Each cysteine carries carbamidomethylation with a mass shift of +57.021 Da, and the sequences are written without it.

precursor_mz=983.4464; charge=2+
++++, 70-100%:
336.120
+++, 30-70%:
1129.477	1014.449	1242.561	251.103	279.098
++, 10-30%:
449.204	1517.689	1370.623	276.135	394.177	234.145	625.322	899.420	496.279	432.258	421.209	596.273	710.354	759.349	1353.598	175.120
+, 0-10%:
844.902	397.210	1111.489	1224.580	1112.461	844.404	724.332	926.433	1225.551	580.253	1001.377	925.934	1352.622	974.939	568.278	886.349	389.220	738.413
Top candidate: DYGLFQIN(+0.98)DRYWCSK
Confidence in the match: 0.99
PTMs: deamidation on N8
Monoisotopic mass: 1964.8727 Da
Error: +2.8 ppm
Bonds covered: 12 of 14
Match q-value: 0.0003
Protein match: Lysozyme (P48816)
Position in protein: 67-81
Residues whose order the peaks leave open: R10-Y11, S14-K15
Marked peaks:
* 234.145 = y2
* 251.103 = a2
* 276.135 = internal-FQ
* 279.098 = b2
* 336.120 = b3
* 389.220 = internal-LFQ
* 394.177 = y3
* 421.209 = a4
* 449.204 = b4
* 568.278 = a5
* 580.253 = y4
* 596.273 = b5
* 724.332 = b6
* 759.349 = y11++
* 844.404 = y13++
* 844.902 = y13++ 13C
* 899.420 = y6
* 925.934 = y14++
* 926.433 = y14++ 13C
* 974.939 = p-NH3++
* 1014.449 = y7
* 1129.477 = y8
* 1242.561 = y9
* 1353.598 = y10-NH3
* 1370.623 = y10
* 1517.689 = y11

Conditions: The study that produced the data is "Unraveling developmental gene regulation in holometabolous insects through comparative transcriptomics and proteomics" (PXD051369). The specimen is from Bombyx mori. Sample conditions: material: whole animal; time: pupa, day 3 post-pupation; stage: pupa. Cleaved with trypsin. Instrument: Orbitrap Exploris 480, HCD.